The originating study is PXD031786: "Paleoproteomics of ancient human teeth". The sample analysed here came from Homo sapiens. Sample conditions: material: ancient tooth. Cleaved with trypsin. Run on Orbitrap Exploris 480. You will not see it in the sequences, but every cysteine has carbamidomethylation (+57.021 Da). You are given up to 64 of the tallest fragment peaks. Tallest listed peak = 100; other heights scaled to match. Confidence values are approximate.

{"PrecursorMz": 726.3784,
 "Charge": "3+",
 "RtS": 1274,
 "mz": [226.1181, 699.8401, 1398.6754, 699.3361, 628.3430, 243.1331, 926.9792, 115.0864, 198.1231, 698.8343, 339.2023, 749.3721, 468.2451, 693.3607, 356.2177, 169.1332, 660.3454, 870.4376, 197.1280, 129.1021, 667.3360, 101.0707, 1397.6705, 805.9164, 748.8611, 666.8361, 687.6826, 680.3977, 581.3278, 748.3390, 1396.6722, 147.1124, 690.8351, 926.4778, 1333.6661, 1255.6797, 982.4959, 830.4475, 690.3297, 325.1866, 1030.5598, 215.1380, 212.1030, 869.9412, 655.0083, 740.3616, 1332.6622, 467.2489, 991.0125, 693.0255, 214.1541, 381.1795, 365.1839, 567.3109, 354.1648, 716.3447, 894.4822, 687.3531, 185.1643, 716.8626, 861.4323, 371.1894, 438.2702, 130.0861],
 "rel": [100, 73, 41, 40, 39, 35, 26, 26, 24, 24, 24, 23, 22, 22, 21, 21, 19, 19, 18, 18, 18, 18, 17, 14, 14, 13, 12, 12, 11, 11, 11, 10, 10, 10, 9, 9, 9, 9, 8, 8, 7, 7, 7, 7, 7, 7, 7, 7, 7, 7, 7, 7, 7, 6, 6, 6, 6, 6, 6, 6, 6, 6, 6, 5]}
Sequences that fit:
  VPQLEIVPNSAEERLHSMK (prob. 90%)
Theoretical neutral mass: 2176.1310 Da
Intensity explained: 45%
Protein: Alpha-S1-casein (CSN1S1, P02662)
Location: 121-139
Protein's organism: Bos taurus
Observed mass: 2176.113 Da
Order not fixed by the main ion series: P8-H16, S17-M18
Fragment assignments:
- y1, 147.1124
- y3, 365.1839
- y12, 1398.6754
- y12++, 699.8401
- y13++, 749.3721
- y14++, 805.9164
- y15++, 870.4376
- y16++, 926.9792
- y17++, 991.0125
- y18+++, 693.3607
- b2, 197.1280
- b3, 325.1866
- b4, 438.2702
- b5, 567.3109
- b6, 680.3977
- y1-H2O, 129.1021
- y1-NH3, 130.0861
- y12-H2O++, 690.8351
- y15-H2O++, 861.4323
- y17-NH3++, 982.4959
- a2, 169.1332
- internal PQL, 339.2023
- internal LEI, 356.2177
- internal QLE, 371.1894
- internal PQLE, 468.2451
- internal PQLEI, 581.3278
- Imm-Q, 101.0707